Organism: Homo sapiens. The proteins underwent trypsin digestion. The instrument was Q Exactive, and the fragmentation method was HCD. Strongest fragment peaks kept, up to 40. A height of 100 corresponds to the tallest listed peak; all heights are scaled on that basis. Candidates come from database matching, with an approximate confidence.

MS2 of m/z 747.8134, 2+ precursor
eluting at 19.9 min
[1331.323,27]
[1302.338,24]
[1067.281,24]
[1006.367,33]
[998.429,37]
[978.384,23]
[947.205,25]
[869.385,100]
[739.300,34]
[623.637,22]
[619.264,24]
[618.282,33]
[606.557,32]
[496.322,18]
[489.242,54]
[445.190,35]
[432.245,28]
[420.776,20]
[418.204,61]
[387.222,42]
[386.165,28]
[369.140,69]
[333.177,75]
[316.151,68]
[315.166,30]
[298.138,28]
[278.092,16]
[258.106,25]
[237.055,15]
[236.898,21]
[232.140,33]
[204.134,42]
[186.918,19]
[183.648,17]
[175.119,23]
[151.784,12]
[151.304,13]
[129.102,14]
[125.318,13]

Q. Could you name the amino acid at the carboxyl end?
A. Residue: arginine (R).

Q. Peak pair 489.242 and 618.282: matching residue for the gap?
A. gap=129.040; residue=glutamate (E); residue mass=129.043

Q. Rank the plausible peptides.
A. [-17.0265]-QEQQEGGHEAGEGR
Est. probability: 0.99

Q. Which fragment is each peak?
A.
- 175.119: y(1)
- 232.140: y(2)
- 258.106: int EAG
- 369.140: b(3)
- 386.165: int EQQ
- 418.204: y(4)
- 489.242: y(5)
- 618.282: y(6)
- 619.264: y(12)-NH3²⁺
- 739.300: prec-NH3²⁺
- 869.385: y(9)
- 998.429: y(10)

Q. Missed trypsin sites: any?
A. No, none.